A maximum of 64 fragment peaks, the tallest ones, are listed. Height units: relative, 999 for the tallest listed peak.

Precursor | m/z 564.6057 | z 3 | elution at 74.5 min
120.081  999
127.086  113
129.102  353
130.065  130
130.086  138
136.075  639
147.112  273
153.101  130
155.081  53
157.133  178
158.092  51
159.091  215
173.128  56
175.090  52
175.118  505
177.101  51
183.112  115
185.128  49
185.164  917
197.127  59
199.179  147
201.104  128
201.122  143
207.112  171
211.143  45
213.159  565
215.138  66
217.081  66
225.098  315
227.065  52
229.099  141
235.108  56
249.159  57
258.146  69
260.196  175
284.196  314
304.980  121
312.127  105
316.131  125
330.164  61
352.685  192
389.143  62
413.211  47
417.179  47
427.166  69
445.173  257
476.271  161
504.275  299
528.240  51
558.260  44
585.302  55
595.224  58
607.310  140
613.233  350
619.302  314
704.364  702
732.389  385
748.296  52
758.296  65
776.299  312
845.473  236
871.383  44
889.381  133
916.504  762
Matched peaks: {"147.112": "y(1)", "260.196": "y(2)", "476.271": "y(4)", "607.310": "y(5)", "704.364": "y(6)", "352.685": "y(6)++", "916.504": "y(8)", "225.098": "b(2)", "312.127": "b(3)", "613.233": "b(5)", "776.299": "b(6)", "889.381": "b(7)", "129.102": "y(1)-H2O", "130.086": "y(1)-NH3", "595.224": "b(5)-H2O", "758.296": "b(6)-H2O", "316.131": "int. PMS", "330.164": "int. SEL", "389.143": "int. SWD", "445.173": "int. PMSE", "558.260": "int. PMSEL", "136.075": "immonium Y", "159.091": "immonium W"}
Best hit: SHSWDYLVPMSELK, 0.99
Chemical formula: C77H114N18O23S
Intensity explained: 44%
Bond coverage: 10 of 13
Protein match: Probable inactive allantoicase (Allc, Q9JHX6)
Precursor neutral mass: 1690.795 Da
Stretches of unproven order: S1-H2, W4-D5, S11-E12

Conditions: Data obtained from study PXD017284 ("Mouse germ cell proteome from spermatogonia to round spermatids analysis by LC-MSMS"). Organism of origin: Mus musculus. The protease here was trypsin. Tandem mass spectra were obtained on Q Exactive HF by means of HCD fragmentation.